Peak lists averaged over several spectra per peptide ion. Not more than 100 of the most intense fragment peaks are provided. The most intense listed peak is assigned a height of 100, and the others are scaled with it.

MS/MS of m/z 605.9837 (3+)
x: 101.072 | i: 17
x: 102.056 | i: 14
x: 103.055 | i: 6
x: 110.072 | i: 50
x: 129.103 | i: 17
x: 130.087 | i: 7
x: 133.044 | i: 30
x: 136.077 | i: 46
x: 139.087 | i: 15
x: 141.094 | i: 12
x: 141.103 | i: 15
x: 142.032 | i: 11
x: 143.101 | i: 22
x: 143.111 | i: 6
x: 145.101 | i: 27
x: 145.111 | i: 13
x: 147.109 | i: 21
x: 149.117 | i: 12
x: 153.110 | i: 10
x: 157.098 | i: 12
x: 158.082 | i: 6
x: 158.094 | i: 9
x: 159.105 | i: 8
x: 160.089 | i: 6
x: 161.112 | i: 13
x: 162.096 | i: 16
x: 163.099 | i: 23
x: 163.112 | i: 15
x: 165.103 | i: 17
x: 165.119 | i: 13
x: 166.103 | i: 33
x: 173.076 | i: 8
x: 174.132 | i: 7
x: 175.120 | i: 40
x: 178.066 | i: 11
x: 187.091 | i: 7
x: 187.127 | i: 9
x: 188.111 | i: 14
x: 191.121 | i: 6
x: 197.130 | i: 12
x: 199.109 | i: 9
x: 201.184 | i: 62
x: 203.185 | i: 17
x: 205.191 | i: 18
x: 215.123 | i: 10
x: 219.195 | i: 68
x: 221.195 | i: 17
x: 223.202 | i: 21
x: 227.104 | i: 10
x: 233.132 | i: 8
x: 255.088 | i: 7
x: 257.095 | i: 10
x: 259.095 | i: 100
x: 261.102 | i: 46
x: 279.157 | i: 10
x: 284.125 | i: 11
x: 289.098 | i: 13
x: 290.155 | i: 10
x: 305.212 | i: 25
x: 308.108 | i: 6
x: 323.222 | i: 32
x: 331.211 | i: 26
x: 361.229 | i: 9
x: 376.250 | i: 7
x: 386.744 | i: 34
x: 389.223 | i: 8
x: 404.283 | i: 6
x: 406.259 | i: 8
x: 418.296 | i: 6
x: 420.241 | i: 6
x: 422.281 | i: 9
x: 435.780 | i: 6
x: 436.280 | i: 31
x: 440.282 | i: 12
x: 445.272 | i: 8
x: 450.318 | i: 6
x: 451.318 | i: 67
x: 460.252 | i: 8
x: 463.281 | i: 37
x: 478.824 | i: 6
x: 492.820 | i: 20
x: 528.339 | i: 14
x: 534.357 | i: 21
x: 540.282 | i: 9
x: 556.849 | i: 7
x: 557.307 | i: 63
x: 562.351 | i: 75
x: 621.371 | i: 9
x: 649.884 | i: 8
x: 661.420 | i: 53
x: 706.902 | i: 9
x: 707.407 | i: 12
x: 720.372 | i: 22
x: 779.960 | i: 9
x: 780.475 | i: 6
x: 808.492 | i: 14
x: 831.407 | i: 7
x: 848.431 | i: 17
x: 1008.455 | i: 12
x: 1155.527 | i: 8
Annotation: {"y1": 175.120, "y3": 331.211, "y4": 460.252, "y5": 557.307, "y5^2": 279.157, "y6": 720.372, "y7": 848.431, "y8": 1008.455, "y9": 1155.527, "b1": 406.259, "b2": 463.281, "b3": 562.351, "b4": 661.420, "b5": 808.492, "y1-NH3": 158.094, "y5-NH3": 540.282, "y7-NH3": 831.407, "b2-H2O": 445.272, "a3": 534.357, "int PEG": 284.125, "imm(Q)": 101.072, "imm(E)": 102.056, "imm(C(cam))": 133.044, "imm(Y)": 136.077, "tag ion": 305.212}
Peptide call: (+304.21)-TGVVFC(+57.02)QYPEGVR
How sure: very strong
Modifications: an iTRAQ 8-plex tag on the N-terminus and carbamidomethylation on C6
Elemental formula: C74[13C]7H126N21[15N]O23S
Explained intensity: 32%
Backbone bonds with an ion: 11 of 12
Stretches of unproven order: G11-V12

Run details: The sample was taken from Escherichia coli. Acquired with HCD fragmentation.